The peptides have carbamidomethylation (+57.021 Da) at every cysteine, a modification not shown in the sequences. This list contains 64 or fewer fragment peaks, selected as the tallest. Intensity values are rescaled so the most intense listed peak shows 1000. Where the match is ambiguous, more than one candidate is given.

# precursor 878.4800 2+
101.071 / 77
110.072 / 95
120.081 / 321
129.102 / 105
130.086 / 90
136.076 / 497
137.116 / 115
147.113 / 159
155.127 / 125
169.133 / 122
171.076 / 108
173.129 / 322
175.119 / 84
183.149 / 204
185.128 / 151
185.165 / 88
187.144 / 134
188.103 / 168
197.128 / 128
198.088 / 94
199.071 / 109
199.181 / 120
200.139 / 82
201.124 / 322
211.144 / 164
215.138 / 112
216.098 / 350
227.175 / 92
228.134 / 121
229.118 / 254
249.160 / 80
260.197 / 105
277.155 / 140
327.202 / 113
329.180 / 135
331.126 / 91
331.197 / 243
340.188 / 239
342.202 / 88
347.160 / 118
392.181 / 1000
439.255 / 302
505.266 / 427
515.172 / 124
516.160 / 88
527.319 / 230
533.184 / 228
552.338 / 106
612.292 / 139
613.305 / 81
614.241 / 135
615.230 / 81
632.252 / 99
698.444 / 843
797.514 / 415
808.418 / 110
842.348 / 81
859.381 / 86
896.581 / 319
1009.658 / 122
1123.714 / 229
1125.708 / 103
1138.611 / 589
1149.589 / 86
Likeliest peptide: NTDSDVNLVVPLEVIK picked at isotope +1
Probability correct: 90%
Modified residues: none | Formula: C77H131N19O27 | Theoretical neutral mass: 1753.9462 Da | Intensity explained: 40% | Taxon: Homo sapiens | Order not fixed by the main ion series: N1-T2, S4-D5, P11-V14
Peak annotations:
101.071 / 77 ?
110.072 / 95 ?
120.081 / 321 ?
129.102 / 105 y1-H2O
130.086 / 90 y1-NH3
136.076 / 497 ?
137.116 / 115 ?
147.113 / 159 y1
155.127 / 125 ?
169.133 / 122 ?
171.076 / 108 ?
173.129 / 322 ?
175.119 / 84 ?
183.149 / 204 ?
185.128 / 151 ?
185.165 / 88 ?
187.144 / 134 ?
188.103 / 168 a2
197.128 / 128 ?
198.088 / 94 b2-H2O
199.071 / 109 b2-NH3
199.181 / 120 ?
200.139 / 82 ?
201.124 / 322 ?
211.144 / 164 ?
215.138 / 112 ?
216.098 / 350 b2
227.175 / 92 ?
228.134 / 121 ?
229.118 / 254 ?
249.160 / 80 ?
260.197 / 105 y2
277.155 / 140 ?
327.202 / 113 VNL internal
329.180 / 135 ?
331.126 / 91 b3
331.197 / 243 ?
340.188 / 239 PLE internal
342.202 / 88 LEV internal
347.160 / 118 ?
392.181 / 1000 ?
439.255 / 302 VPLE internal
505.266 / 427 ?
515.172 / 124 b5-H2O
516.160 / 88 b5-NH3
527.319 / 230 ?
533.184 / 228 b5
552.338 / 106 PLEVI internal
612.292 / 139 ?
613.305 / 81 ?
614.241 / 135 b6-H2O
615.230 / 81 b6-NH3
632.252 / 99 b6
698.444 / 843 y6
797.514 / 415 y7
808.418 / 110 ?
842.348 / 81 b8-NH3
859.381 / 86 b8
896.581 / 319 y8
1009.658 / 122 y9
1123.714 / 229 y10
1125.708 / 103 ?
1138.611 / 589 ?
1149.589 / 86 ?

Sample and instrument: Derived from Homo sapiens. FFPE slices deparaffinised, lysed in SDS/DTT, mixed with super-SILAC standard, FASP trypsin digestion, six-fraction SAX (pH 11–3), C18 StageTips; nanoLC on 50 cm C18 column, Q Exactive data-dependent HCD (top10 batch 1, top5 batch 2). Conditions of this sample: material: formalin-fixed paraffin-embedded tumor tissue; clinical group: diffuse large B-cell lymphoma; mixed: patient tumor and super-SILAC cell line standard; extract: tryptic peptides, strong anion exchange fractionation. The protease here was trypsin. Fragmentation = HCD.